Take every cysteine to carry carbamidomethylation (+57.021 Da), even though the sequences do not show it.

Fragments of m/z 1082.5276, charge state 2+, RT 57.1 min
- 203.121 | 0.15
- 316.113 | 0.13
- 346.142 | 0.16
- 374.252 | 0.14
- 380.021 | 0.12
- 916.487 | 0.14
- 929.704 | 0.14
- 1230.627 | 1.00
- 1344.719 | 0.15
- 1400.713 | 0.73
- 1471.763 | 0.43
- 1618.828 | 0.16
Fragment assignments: y3 +KAR 374.252; y8 916.487; y10 +WQ 1230.627; y12 +GI 1400.713; y13 +A 1471.763; y14 +F 1618.828; b3 +MVD 346.142; a2 203.121; int. DAE 316.113
Candidate peptides:
1. MVDAEFAGIWQQVEADKAR (90%)
Formula: C95H146N26O30S
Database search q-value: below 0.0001
Protein match: Trigger factor (tig, B8GX17)
Location: 312-330
Observed mass: 2163.041 Da

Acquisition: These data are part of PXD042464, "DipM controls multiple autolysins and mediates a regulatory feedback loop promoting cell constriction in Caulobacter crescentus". Species of origin: Caulobacter vibrioides. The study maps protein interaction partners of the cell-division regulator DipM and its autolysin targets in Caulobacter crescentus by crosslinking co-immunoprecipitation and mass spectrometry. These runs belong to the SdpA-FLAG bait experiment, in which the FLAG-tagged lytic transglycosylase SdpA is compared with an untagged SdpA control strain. Recorded for this sample: strain: NA1000 derivative; material: cells; extract: anti-FLAG co-immunoprecipitation after formaldehyde crosslinking. The digest was prepared with trypsin. Fragment spectra were generated by HCD and measured on Q Exactive Plus.